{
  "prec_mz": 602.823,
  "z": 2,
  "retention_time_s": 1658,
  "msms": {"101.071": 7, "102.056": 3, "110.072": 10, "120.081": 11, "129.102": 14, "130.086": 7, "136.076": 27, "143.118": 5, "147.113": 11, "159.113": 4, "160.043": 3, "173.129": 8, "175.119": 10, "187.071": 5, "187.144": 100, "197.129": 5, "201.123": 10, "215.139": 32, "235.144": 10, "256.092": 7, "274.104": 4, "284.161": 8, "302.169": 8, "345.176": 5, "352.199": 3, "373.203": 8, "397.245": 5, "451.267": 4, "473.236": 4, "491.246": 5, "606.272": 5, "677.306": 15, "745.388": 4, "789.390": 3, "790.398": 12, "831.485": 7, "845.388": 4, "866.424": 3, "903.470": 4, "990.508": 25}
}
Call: TISLIADEQSK
Confidence: 99%
Formula: C51H89N13O20
Calculated mass: 1203.6347 Da
Termini: one end was not made by the enzyme
Fragment annotation: 147.113 -> y1, 491.246 -> y4, 606.272 -> y5, 677.306 -> y6, 790.398 -> y7, 903.470 -> y8, 990.508 -> y9, 215.139 -> b2, 302.169 -> b3, 129.102 -> y1-H2O, 130.086 -> y1-NH3, 345.176 -> y3-NH3, 473.236 -> y4-H2O, 197.129 -> b2-H2O, 284.161 -> b3-H2O, 397.245 -> b4-H2O, 187.144 -> a2, 173.129 -> internal-IS-CO, 187.071 -> internal-AD, 201.123 -> internal-IS, 101.071 -> immonium Q, 102.056 -> immonium E

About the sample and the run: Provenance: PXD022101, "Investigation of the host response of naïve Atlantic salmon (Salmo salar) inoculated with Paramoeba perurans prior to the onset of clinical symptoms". The sample derives from Salmo salar. Recorded for this sample: material: blood serum. Proteolysis was carried out with trypsin. Mass spectrometer: Q Exactive. Fragmentation method: HCD.